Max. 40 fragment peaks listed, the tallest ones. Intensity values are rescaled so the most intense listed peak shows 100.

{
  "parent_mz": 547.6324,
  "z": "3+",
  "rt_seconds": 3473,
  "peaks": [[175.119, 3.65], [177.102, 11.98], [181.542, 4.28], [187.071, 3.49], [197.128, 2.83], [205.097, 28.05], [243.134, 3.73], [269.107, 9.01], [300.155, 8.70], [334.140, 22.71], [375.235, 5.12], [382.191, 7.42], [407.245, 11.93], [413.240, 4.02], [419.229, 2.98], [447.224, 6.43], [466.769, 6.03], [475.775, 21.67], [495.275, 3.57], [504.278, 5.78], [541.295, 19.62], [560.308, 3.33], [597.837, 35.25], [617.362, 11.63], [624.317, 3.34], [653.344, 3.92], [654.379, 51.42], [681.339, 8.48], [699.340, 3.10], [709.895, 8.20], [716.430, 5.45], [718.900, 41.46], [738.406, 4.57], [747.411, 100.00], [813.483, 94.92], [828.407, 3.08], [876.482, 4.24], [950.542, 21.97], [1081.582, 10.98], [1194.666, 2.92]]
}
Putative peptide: FGELLMHPVLESLR
P(correct): 99%
Also possible: none found
Molecular formula: C75H121N19O20S
Calculated monoisotopic mass: 1639.8756 Da
Mass error: -0.1 ppm
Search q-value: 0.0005
Protein match: 26S proteasome non-ATPase regulatory subunit 13 (PSMD13, Q9UNM6)
Position in protein: 213-226
Measured neutral mass: 1639.875 Da
Peaks accounted for: 175.119 -> y1+, 177.102 -> a2+, 187.071 -> int. GE, 197.128 -> int. PV, 205.097 -> b2+, 243.134 -> int. EL, 269.107 -> int. MH, 300.155 -> int. GEL, 334.140 -> b3+, 375.235 -> y3+, 382.191 -> int. LMH, 407.245 -> y7++, 413.240 -> int. GELL, 419.229 -> a4+, 447.224 -> b4+, 466.769 -> y8-H2O++, 475.775 -> y8++, 495.275 -> int. LLMH, 504.278 -> y4+, 541.295 -> y9++, 560.308 -> b5+, 597.837 -> y10++, 617.362 -> y5+, 654.379 -> y11++, 709.895 -> y12-H2O++, 716.430 -> y6+, 718.900 -> y12++, 738.406 -> y13-H2O++, 747.411 -> y13++, 813.483 -> y7+, 828.407 -> b7+, 950.542 -> y8+, 1081.582 -> y9+, 1194.666 -> y10+

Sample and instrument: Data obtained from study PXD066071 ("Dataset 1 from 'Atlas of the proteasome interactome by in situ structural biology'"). Sampled organism(s): Homo sapiens. Sample conditions: treatment: in situ SDA crosslinking with UV; fraction: SEC fraction 8. Protein cleavage by trypsin. MS used: Orbitrap Eclipse.